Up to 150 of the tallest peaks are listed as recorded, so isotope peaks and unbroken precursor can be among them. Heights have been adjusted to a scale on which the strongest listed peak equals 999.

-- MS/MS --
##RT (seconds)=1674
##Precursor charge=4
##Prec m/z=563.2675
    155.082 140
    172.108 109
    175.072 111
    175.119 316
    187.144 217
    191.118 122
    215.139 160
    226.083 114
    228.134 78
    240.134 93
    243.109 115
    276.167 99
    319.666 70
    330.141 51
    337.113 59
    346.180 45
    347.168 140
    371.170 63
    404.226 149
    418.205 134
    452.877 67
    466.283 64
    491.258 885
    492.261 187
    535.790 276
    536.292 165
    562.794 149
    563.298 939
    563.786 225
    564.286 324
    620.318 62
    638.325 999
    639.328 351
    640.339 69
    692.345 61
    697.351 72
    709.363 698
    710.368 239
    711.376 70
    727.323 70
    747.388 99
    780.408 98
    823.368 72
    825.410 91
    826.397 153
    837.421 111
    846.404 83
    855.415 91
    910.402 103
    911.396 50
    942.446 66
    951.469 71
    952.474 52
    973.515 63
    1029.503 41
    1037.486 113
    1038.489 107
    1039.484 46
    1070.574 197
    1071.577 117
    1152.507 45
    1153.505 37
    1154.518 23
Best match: IEKDVGGNNGGSGNGGGAAFSQTR [90%]
PTMs: none
Chemical formula: C90H144N32O36
Monoisotopic mass: 2249.0421 Da
Precursor mass error: -0.5 ppm
Cleavages seen: 8 of 23
Protein match: Transcription factor Sp1 (Sp1, O89090)
Order not fixed by the main ion series: I1-N14, G17-A18
Annotated peaks: 175.119 [y1]; 276.167 [y2]; 404.226 [y3]; 491.258 [y4]; 638.325 [y5]; 319.666 [y5(2+)]; 709.363 [y6]; 837.421 [y8]; 951.469 [y10]; 620.318 [y5-H2O]; 346.180 [y6-H2O(2+)]; 727.323 [b17-NH3(2+)]; 215.139 [a2]; 492.261 [y4+i]; 639.328 [y5+i]; 710.368 [y6+i]; 952.474 [y10+i]
Likely interfering peptide: NQQLINQQKDPDTEEYRK, charge 4, m/z 562.53; its peaks: 243.109 [b2]; 371.170 [b3]; 711.376 [b6]; 825.410 [y6]; 1037.486 [y8]

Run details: Sample species: Mus musculus. Cleaved with trypsin. Acquired on Q Exactive HF-X with HCD.